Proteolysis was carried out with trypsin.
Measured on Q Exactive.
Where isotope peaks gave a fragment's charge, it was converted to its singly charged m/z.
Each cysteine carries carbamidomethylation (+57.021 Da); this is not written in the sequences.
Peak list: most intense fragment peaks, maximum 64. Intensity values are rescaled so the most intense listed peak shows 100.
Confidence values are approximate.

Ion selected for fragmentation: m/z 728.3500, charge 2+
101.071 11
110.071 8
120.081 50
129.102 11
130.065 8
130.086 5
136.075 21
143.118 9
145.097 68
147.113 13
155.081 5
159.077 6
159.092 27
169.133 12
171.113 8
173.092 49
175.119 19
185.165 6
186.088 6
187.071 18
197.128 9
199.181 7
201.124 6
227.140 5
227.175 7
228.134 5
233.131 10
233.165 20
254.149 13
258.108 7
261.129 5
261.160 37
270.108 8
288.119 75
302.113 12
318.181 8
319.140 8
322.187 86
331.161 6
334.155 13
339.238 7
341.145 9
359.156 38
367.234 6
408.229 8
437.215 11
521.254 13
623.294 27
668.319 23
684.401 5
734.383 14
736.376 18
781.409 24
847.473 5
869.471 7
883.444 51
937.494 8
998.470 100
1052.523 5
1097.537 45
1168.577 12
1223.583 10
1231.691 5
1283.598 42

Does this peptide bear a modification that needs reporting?
No, none.

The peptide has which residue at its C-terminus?
Arginine [R].

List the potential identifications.
TADAVDFIWDFR
Match probability: 99%

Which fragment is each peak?
| m/z | ion |
|---|---|
| 120.08 | immonium F |
| 143.12 | internal AV-CO |
| 145.10 | a2 |
| 155.08 | b2-H2O |
| 159.08 | internal AD-CO |
| 159.09 | immonium W |
| 171.11 | internal AV |
| 173.09 | b2 |
| 175.12 | y1 |
| 187.07 | internal AD |
| 233.17 | internal FI-CO |
| 258.11 | internal ADA |
| 261.16 | internal FI |
| 270.11 | b3-H2O |
| 288.12 | b3 |
| 302.11 | internal WD |
| 322.19 | y2 |
| 331.16 | a4 |
| 341.15 | b4-H2O |
| 359.16 | b4 |
| 437.22 | y3 |
| 623.29 | y4 |
| 736.38 | y5 |
| 883.44 | y6 |
| 998.47 | y7 |
| 1097.54 | y8 |
| 1168.58 | y9 |
| 1283.60 | y10 |